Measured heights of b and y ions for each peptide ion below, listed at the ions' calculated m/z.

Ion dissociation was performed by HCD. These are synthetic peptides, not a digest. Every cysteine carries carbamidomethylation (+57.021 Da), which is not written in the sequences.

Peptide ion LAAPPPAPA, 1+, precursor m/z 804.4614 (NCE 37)
185.128 : 50 "b2"; 187.108 : 370 "y2"; 256.166 : 30 "b3"; 258.145 : 50 "y3"; 353.218 : 20 "b4"; 355.198 : 110 "y4"; 450.271 : 30 "b5"; 452.250 : 1000 "y5"; 547.324 : 30 "b6"; 549.303 : 380 "y6"
618.361 : 10 "b7"; 620.340 : 10 "y7"

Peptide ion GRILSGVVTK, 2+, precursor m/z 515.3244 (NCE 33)
147.113 : 350 "y1"; 214.130 : 40 "b2"; 248.160 : 690 "y2"; 292.679 : 10 "b6^2"; 327.214 : 10 "b3"; 342.214 : 50 "b7^2"; 347.229 : 130 "y3"; 391.748 : 20 "b8^2"; 440.298 : 20 "b4"; 442.272 : 80 "b9^2"
503.319 : 20 "y5"; 527.330 : 30 "b5"; 584.352 : 280 "b6"; 590.351 : 50 "y6"; 683.420 : 1000 "b7"; 703.435 : 40 "y7"; 782.488 : 780 "b8"; 816.519 : 50 "y8"; 883.536 : 230 "b9"

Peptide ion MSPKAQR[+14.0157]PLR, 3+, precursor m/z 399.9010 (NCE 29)
175.119 : 40 "y1"; 219.080 : 60 "b2"; 342.219 : 10 "y5^2"; 377.738 : 210 "y6^2"; 385.256 : 30 "y3"; 441.785 : 250 "y7^2"; 490.312 : 1000 "y8^2"; 533.828 : 440 "y9^2"

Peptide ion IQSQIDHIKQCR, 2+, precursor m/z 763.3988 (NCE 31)
175.119 : 110 "y1"; 242.150 : 550 "b2"; 329.182 : 170 "b3"; 335.150 : 150 "y2"; 421.227 : 110 "y6^2"; 457.241 : 140 "b4"; 463.208 : 310 "y3"; 478.740 : 50 "y7^2"; 535.282 : 100 "y8^2"; 570.325 : 70 "b5"
591.303 : 630 "y4"; 599.311 : 120 "y9^2"; 642.828 : 1000 "y10^2"; 685.352 : 80 "b6"; 704.387 : 320 "y5"; 706.857 : 390 "y11^2"; 822.410 : 230 "b7"; 841.446 : 770 "y6"; 935.495 : 170 "b8"; 956.473 : 680 "y7"
1063.589 : 80 "b9"; 1069.557 : 320 "y8"; 1191.648 : 20 "b10"; 1197.616 : 120 "y9"; 1284.648 : 750 "y10"; 1351.679 : 30 "b11"; 1412.706 : 10 "y11"

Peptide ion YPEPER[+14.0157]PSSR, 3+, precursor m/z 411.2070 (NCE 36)
175.119 : 110 "y1"; 261.123 : 10 "b2"; 308.680 : 120 "y5^2"; 349.183 : 10 "y3"; 373.201 : 30 "y6^2"; 421.728 : 1000 "y7^2"; 446.236 : 240 "y4"; 486.249 : 230 "y8^2"; 534.775 : 310 "y9^2"

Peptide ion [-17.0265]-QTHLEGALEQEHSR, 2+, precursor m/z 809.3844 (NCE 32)
175.119 : 110 "y1"; 262.151 : 60 "y2"; 350.146 : 1000 "b3"; 399.210 : 160 "y3"; 463.230 : 350 "b4"; 513.752 : 20 "y9^2"; 528.253 : 60 "y4"; 592.273 : 290 "b5"; 634.815 : 20 "y11^2"; 649.294 : 160 "b6"
656.311 : 130 "y5"; 703.345 : 90 "y12^2"; 720.331 : 150 "b7"; 785.354 : 140 "y6"; 833.415 : 40 "b8"; 898.438 : 150 "y7"; 962.458 : 30 "b9"; 969.475 : 120 "y8"; 1026.496 : 560 "y9"; 1155.539 : 530 "y10"
1219.559 : 30 "b11"; 1268.623 : 180 "y11"

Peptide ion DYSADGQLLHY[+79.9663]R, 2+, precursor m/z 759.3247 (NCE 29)
175.119 : 220 "y1"; 279.098 : 350 "b2"; 366.130 : 300 "b3"; 418.149 : 380 "y2"; 483.731 : 360 "y7^2"; 541.245 : 260 "y8^2"; 552.194 : 150 "b5"; 555.208 : 760 "y3"; 576.763 : 390 "y9^2"; 620.280 : 1000 "y10^2"
668.292 : 600 "y4"; 701.811 : 690 "y11^2"; 737.274 : 60 "b7"; 781.376 : 490 "y5"; 850.358 : 130 "b8"; 966.456 : 760 "y7"; 1081.483 : 580 "y8"; 1100.501 : 140 "b10"; 1152.520 : 290 "y9"; 1239.552 : 330 "y10"

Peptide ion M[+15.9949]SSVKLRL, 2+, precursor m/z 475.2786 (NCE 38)
132.102 : 360 "y1"; 235.075 : 400 "b2"; 288.203 : 480 "y2"; 358.245 : 200 "y6^2"; 401.287 : 810 "y3"; 401.761 : 160 "y7^2"; 529.382 : 1000 "y4"; 628.450 : 560 "y5"; 715.482 : 820 "y6"; 802.515 : 630 "y7"

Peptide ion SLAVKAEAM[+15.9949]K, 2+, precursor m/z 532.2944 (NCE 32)
147.113 : 190 "y1"; 201.123 : 890 "b2"; 272.160 : 1000 "b3"; 294.148 : 90 "y2"; 347.184 : 170 "y6^2"; 365.185 : 170 "y3"; 371.229 : 150 "b4"; 385.724 : 10 "b8^2"; 396.718 : 150 "y7^2"; 432.236 : 700 "y8^2"
488.778 : 140 "y9^2"; 494.228 : 100 "y4"; 565.265 : 500 "y5"; 570.361 : 90 "b6"; 693.360 : 730 "y6"; 699.404 : 90 "b7"; 770.441 : 130 "b8"; 792.428 : 360 "y7"; 863.466 : 630 "y8"; 917.476 : 40 "b9"

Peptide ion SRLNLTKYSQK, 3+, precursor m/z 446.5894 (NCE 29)
147.113 : 250 "y1"; 236.137 : 60 "b4^2"; 244.140 : 60 "b2"; 263.137 : 20 "y4^2"; 275.171 : 60 "y2"; 292.679 : 40 "b5^2"; 327.184 : 120 "y5^2"; 343.203 : 110 "b6^2"; 357.224 : 50 "b3"; 362.203 : 250 "y3"
377.708 : 100 "y6^2"; 407.251 : 20 "b7^2"; 434.250 : 30 "y7^2"; 471.267 : 1000 "b4"; 488.782 : 150 "b8^2"; 525.267 : 850 "y4"; 532.298 : 170 "b9^2"; 547.814 : 40 "y9^2"; 584.352 : 690 "b5"; 596.328 : 120 "b10^2"
653.362 : 500 "y5"; 685.399 : 530 "b6"; 754.409 : 220 "y6"; 813.494 : 130 "b7"; 867.493 : 10 "y7"; 976.557 : 20 "b8"

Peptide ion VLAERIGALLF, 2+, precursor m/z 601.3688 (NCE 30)
166.086 : 280 "y1"; 213.160 : 270 "b2"; 279.170 : 240 "y2"; 284.197 : 50 "b3"; 405.745 : 70 "b8^2"; 462.287 : 110 "b9^2"; 810.483 : 270 "b8"; 918.541 : 60 "y8"; 923.567 : 1000 "b9"; 989.578 : 620 "y9"
1036.651 : 270 "b10"; 1102.662 : 70 "y10"

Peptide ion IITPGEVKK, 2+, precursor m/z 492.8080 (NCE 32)
147.113 : 50 "y1"; 227.175 : 550 "b2"; 275.208 : 100 "y2"; 328.223 : 120 "b3"; 329.200 : 200 "y6^2"; 374.276 : 80 "y3"; 379.724 : 180 "y7^2"; 503.319 : 20 "y4"; 560.340 : 130 "y5"; 657.393 : 800 "y6"
758.441 : 1000 "y7"; 871.525 : 130 "y8"

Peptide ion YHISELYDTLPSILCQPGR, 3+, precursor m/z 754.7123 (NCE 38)
175.119 : 150 "y1"; 301.130 : 400 "b2"; 329.193 : 250 "y3"; 414.214 : 250 "b3"; 457.252 : 90 "y4"; 501.246 : 60 "b4"; 514.271 : 80 "y9^2"; 561.759 : 10 "b9^2"; 617.282 : 350 "y5"; 630.288 : 180 "b5"
730.366 : 410 "y6"; 743.372 : 370 "b6"; 843.451 : 180 "y7"; 906.436 : 120 "b7"; 930.483 : 260 "y8"; 1021.463 : 100 "b8"; 1027.535 : 1000 "y9"; 1122.510 : 80 "b9"; 1235.594 : 20 "b10"